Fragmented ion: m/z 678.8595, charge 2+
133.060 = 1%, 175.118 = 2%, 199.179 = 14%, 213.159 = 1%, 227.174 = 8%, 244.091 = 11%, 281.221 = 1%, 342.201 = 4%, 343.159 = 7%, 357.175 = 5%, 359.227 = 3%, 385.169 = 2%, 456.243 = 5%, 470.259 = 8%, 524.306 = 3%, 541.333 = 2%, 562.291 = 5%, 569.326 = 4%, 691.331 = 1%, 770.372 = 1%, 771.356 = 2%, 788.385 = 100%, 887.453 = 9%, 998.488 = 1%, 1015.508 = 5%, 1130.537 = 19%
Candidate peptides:
1) LIDQVPESNSVR (very high)
Modified residues: none; Mass error: -0.0 ppm; Bond coverage: 7 of 11
Ion assignments: [(175.12, "y1"), (562.29, "y5"), (691.33, "y6"), (788.39, "y7"), (887.45, "y8"), (1015.51, "y9"), (1130.54, "y10"), (227.17, "b2"), (342.20, "b3"), (470.26, "b4"), (569.33, "b5"), (770.37, "y7-H2O"), (771.36, "y7-NH3"), (998.49, "y9-NH3"), (199.18, "a2"), (541.33, "a5"), (244.09, "int(DQ)"), (343.16, "int(DQV)"), (357.18, "int(IDQ)"), (456.24, "int(IDQV)")]

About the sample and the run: Sample origin: Arabidopsis thaliana. The sample: strain: Col-0; extract: anti-YFP co-immunoprecipitate. Cleavage enzyme: trypsin. For these measurements the instrument was Q Exactive. Multiply charged fragments may be listed at their singly charged m/z, since the data were charge-deconvoluted.